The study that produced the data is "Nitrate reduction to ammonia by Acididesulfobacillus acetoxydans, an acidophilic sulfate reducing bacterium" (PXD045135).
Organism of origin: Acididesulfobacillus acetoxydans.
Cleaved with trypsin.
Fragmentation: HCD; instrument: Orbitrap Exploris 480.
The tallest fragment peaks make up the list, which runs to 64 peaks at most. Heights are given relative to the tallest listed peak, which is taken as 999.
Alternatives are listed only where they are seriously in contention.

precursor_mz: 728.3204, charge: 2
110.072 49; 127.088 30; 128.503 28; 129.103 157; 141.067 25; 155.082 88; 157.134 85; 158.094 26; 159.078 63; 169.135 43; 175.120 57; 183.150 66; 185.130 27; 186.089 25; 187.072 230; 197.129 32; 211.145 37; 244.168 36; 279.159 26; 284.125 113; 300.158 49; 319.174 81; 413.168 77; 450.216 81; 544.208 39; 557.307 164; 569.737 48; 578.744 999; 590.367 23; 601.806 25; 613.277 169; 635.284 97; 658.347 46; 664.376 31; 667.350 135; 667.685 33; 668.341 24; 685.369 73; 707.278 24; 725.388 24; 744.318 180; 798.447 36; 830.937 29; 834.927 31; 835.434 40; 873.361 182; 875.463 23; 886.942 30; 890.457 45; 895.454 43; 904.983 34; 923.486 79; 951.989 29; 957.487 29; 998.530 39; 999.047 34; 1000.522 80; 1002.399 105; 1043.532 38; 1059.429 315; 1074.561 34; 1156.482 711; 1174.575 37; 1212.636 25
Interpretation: GELPGEEMYMSGR (0.99)
Modified residues: none
Mass error: +6.3 ppm
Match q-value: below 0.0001
From protein: Selenate reductase, YgfK subunit (DEACI_0297, A0A8S0Y4I8)
Residues: 316-328
Species: Acididesulfobacillus acetoxydans
Neutral mass: 1454.626 Da
Marked peaks: int. PG-CO = 127.088; int. PG = 155.082; y1-NH3 = 158.094; a2 = 159.078; y1 = 175.120; int. LP-CO = 183.150; b2 = 187.072; int. LP = 211.145; int. PGE = 284.125; b3 = 300.158; y3 = 319.174; int. PGEE = 413.168; y4 = 450.216; int. PGEEM = 544.208; y10-H2O++ = 569.737; y10++ = 578.744; y5 = 613.277; y11++ = 635.284; int. PGEEMY = 707.278; y6 = 744.318; y7 = 873.361; y8 = 1002.399; y9 = 1059.429; y10 = 1156.482